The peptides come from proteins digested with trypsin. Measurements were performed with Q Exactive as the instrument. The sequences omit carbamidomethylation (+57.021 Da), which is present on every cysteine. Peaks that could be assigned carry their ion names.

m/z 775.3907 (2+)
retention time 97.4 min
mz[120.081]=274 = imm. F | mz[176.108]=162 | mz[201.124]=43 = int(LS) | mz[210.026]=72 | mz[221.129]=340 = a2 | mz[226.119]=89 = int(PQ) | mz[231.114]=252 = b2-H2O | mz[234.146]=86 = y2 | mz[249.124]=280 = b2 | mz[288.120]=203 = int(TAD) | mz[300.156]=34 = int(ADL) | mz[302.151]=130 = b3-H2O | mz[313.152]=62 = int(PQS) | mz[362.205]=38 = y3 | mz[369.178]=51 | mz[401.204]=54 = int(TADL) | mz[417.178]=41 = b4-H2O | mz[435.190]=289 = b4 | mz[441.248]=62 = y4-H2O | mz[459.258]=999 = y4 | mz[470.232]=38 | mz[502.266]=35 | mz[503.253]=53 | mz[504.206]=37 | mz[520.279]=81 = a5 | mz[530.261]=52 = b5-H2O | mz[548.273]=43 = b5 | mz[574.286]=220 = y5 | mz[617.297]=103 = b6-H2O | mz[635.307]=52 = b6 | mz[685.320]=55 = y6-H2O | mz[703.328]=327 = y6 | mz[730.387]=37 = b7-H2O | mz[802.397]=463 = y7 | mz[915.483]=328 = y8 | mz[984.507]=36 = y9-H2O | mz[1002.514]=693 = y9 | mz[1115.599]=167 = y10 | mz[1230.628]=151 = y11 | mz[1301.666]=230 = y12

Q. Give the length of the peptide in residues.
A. Number of residues: 14.

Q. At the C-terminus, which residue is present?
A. It is lysine (K).

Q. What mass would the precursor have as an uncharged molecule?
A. Evaluating 2 × (m/z − 1.00728) gives 1548.767 Da.

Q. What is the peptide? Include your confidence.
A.
#1 FTADLSLVEDPQSK (very strong)

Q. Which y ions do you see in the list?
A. y2, y3, y4, y5, y6, y7, y8, y9, y10, y11 and y12.